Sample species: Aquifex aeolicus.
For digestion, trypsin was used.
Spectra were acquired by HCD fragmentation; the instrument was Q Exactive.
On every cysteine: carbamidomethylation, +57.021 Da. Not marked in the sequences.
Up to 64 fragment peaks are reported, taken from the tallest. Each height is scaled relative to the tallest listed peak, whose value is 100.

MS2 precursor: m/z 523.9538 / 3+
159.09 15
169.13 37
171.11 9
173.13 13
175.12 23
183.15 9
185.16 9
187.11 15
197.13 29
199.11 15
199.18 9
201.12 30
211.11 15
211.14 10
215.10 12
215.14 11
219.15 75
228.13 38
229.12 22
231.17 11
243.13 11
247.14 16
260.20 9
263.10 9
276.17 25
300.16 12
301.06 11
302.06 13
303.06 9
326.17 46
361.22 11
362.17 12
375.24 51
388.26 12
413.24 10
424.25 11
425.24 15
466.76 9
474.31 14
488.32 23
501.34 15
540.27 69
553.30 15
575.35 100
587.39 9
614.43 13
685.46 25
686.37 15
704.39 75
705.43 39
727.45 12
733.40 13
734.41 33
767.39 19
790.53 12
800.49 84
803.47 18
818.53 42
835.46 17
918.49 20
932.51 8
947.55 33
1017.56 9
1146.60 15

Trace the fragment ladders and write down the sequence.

The precursor ion (m/z 523.9538, charge 3+) has a neutral mass of 1568.840 Da.

Reading the y ions from the C-terminus, with water plus a proton (19.018) as the start:
y1 175.12: +156.10 = R
y2 276.17: +101.05 = T
y3 375.24: +99.07 = V
y4 488.32: +113.08 = L/I
y5 575.35: +87.03 = S
y6 704.39: +129.04 = E
y7 803.47: +99.08 = V
y8 918.49: +115.02 = D
y9 1017.56: +99.07 = V
y10 1146.60: +129.04 = E
Last y ion to MH+: 423.25 = an unassigned stretch

b series read N-terminus first; origin at a proton (1.007):
b2 228.13: +227.12 = a gap that may be A + R, or L/I + N, or Q + V (this step gives no order)
b4 424.25: +196.12 = a gap that may be P + V (this step gives no order)
b5 553.30: +129.05 = E
b7 767.39: +214.09 = a gap that may be D + V (this step gives no order)

The steps fix [227.12 Da][196.12 Da]EVDVESLVTR, where a mass stands for residues that they leave open. L stands for leucine or isoleucine, which have the same mass.

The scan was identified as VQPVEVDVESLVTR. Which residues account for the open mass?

- VQ: calculated 227.127, observed 227.12
- PV: calculated 196.121, observed 196.12
Whole peptide: calculated 1568.841 Da, measured 1568.840.

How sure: 0.99
Ion assignments:
ion	m/z
y1	175.12
y2	276.17
y3	375.24
y4	488.32
y5	575.35
y6	704.39
y7	803.47
y8	918.49
y9	1017.56
y10	1146.60
b2	228.13
b4	424.25
b5	553.30
b7	767.39
b2-NH3	211.11
internal-PVE	326.17
internal-PVEV	425.24
internal-PVEVD	540.27